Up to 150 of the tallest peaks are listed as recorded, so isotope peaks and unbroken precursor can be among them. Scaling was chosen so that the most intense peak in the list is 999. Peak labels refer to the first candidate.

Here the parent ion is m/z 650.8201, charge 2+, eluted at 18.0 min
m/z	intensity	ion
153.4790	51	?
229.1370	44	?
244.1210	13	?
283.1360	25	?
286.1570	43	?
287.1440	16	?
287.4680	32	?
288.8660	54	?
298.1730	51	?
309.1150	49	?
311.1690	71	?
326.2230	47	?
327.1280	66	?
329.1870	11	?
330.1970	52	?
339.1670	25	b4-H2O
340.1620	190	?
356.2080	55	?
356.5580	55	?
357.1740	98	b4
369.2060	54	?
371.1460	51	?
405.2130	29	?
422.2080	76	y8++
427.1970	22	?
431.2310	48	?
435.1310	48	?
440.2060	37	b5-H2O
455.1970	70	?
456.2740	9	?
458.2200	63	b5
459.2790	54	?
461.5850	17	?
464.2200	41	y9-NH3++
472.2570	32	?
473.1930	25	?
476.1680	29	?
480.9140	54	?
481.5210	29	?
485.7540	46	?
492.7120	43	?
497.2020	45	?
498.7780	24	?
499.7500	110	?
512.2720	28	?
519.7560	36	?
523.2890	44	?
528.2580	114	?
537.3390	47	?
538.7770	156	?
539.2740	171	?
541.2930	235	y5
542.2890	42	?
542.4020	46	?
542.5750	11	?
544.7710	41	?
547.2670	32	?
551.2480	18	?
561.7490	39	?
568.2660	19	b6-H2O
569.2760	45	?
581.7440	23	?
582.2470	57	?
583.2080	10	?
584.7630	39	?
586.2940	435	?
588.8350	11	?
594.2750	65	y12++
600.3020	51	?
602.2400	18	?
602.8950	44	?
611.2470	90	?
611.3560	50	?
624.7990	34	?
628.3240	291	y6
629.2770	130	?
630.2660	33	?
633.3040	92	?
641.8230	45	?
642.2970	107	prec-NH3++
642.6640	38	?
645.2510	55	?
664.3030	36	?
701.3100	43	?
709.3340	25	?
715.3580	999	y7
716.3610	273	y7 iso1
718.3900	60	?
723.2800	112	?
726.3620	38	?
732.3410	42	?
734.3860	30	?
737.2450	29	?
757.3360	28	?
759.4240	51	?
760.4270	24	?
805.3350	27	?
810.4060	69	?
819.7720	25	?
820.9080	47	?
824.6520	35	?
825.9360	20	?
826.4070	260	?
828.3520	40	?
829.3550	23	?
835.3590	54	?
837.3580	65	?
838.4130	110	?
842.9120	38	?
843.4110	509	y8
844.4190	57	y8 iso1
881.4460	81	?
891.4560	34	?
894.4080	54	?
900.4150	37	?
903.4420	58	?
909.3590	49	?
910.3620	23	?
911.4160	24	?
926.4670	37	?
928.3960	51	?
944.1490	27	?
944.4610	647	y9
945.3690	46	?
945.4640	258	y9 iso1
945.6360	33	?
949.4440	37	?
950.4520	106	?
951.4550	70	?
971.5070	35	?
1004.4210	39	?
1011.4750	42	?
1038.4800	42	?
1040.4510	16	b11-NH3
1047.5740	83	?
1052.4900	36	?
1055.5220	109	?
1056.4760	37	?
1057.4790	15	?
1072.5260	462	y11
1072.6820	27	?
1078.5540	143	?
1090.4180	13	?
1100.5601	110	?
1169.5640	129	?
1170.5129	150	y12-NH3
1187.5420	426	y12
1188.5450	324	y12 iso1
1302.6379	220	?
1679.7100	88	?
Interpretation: IDGATQSSPAEPK
Assignment confidence: confident
Other candidates: -
Modifications: none
Chemical formula: C54H89N15O22
Theoretical neutral mass: 1299.6307 Da
Cleavages seen: 7 of 12
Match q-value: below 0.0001
Species: Homo sapiens
Order not shown by the fragments: G3-A4, P9-K13

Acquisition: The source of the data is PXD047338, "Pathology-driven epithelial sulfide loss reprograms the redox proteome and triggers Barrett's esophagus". The sample under study is from Homo sapiens. Sample details: material: esophageal biopsy. The proteins had been digested by trypsin. Which instrument? timsTOF Pro 2.